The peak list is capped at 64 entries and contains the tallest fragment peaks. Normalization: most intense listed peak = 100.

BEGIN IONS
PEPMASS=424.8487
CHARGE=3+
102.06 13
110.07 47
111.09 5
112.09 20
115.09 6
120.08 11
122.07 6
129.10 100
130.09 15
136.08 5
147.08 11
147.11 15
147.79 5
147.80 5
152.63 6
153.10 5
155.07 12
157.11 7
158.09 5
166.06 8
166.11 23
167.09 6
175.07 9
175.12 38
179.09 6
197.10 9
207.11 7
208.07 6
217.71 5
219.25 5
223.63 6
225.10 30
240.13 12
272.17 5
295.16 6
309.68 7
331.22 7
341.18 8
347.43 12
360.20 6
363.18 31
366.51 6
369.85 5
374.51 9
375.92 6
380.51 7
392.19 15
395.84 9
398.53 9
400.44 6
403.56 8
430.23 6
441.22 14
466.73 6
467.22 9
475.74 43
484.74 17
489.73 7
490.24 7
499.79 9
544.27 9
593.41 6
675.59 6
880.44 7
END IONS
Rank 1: SHS(+79.97)FC(+57.02)KDRR - 0.98
Mods: phosphorylation on S3 and carbamidomethylation on C5
Formula: C48H78N19O18PS
Matched intensity: 38%
Protein: Uncharacterized protein KIAA1671 (KIAA1671, Q9BY89)
Species: Homo sapiens
Explained peaks: Imm-H (110.07), Imm-R-NH3 (112.09), Imm-F (120.08), y1-H2O (157.11), y1-NH3 (158.09), y2^2 (166.11), y1 (175.12), a2 (197.10), y3^2 (223.63), b2 (225.10), y2 (331.22), precursor-H3PO4^3 (392.19), y8^3 (395.84), y6^2 (441.22), y7-H3PO4^2 (475.74), y8-H3PO4^2 (544.27)

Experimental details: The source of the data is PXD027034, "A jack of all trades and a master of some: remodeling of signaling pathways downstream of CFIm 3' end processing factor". The biological source of the sample is Homo sapiens. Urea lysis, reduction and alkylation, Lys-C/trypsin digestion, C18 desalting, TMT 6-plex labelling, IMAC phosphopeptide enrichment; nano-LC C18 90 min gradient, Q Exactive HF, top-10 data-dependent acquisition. Conditions of this sample: material: cultured cells (cell line). The mass spectrometer used for acquisition was Q Exactive HF.